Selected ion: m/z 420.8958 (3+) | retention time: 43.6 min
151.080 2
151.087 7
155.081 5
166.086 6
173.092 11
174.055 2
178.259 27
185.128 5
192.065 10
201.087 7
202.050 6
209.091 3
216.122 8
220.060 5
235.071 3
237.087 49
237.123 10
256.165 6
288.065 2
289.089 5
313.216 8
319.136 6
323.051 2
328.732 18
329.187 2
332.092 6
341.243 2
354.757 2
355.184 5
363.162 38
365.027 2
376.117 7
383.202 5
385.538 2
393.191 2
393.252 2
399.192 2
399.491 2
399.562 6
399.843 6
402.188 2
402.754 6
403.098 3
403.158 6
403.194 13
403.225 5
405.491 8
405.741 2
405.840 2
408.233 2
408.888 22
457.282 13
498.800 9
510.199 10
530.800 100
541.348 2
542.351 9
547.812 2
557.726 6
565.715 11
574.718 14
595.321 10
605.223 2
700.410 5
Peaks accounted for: 328.732: y5++; 393.252: y6++ +E; 457.282: y7++ +Q; 530.800: y8++ +M(+15.99); 595.321: y9++ +E; 201.087: b2 +AE; 605.223: b5 +M(+15.99)QE; 498.800: y8-CH4SO++; 173.092: a2; 399.562: precursor-CH4SO+++
Possible identities: {"AEM(+15.99)QELRVRL": "99%"}
Mods: oxidation on M3; Chemical formula: C52H93N17O17S; Precursor mass error: -0.0 ppm; Share of listed intensity explained: 31%; Bonds covered: 5 of 9; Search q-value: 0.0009; From protein: Cell cycle and apoptosis regulator protein 2 (CCAR2, Q8N163); Species: Homo sapiens; Observed mass: 1259.666 Da; Order not fixed by the main ion series: L6-L10

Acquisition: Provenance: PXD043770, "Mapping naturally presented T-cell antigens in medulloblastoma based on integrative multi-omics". The sample originates from Homo sapiens. Sample details: material: brain tumor tissue; clinical group: medulloblastoma; extract: HLA class I immunoprecipitation (W6/32). Digestion protocol: none (no protease). Run on Orbitrap Fusion Lumos, fragmented with CID.